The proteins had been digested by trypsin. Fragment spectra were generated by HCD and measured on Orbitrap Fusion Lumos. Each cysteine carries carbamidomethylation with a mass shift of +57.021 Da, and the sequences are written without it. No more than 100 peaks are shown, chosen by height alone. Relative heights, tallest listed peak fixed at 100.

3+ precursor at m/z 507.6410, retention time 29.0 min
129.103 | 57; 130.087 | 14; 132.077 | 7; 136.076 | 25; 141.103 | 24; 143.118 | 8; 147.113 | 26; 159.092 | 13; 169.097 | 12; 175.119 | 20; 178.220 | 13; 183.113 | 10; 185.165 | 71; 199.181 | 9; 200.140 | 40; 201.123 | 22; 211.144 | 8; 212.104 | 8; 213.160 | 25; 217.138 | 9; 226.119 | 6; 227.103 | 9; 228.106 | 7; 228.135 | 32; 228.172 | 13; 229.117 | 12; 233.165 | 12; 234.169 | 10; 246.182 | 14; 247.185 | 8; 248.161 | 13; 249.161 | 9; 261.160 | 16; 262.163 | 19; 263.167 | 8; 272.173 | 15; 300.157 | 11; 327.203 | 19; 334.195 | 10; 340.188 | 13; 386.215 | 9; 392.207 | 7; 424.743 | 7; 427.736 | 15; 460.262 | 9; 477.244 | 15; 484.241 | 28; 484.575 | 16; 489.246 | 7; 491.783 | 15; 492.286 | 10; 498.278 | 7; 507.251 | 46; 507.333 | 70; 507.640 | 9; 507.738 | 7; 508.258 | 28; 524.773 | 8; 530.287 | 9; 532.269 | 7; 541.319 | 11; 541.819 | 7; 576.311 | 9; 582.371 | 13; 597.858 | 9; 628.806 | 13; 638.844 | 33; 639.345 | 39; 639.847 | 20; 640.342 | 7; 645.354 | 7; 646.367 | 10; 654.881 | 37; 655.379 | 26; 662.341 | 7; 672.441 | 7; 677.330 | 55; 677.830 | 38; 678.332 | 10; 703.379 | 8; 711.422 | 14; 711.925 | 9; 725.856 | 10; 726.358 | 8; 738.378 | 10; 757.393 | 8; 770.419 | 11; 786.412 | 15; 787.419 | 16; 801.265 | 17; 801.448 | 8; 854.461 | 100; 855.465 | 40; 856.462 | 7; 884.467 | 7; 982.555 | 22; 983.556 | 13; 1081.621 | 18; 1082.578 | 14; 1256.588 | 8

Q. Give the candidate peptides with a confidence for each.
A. {"VLNIVKPNIAHFR": "very strong, 99%"}

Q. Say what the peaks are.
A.
175.119,y1
185.165,a2
213.160,b2
327.203,b3
427.736,y7(2+)
491.783,y8(2+)
492.286,y8(2+) 13C
507.640,precursor(3+)
530.287,y4
541.319,y9(2+)
541.819,y9(2+) 13C
597.858,y10(2+)
646.367,y11-NH3(2+)
654.881,y11(2+)
655.379,y11(2+) 13C
711.422,y12(2+)
711.925,y12(2+) 13C
854.461,y7
855.465,y7 13C
856.462,y7 13C2
982.555,y8
983.556,y8 13C
1081.621,y9

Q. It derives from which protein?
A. Phosphatidate cytidylyltransferase, mitochondrial (TAMM41, Q96BW9), residues 201 to 213.

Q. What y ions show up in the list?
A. y1, y4, y7, y8, y9, y10, y11 and y12.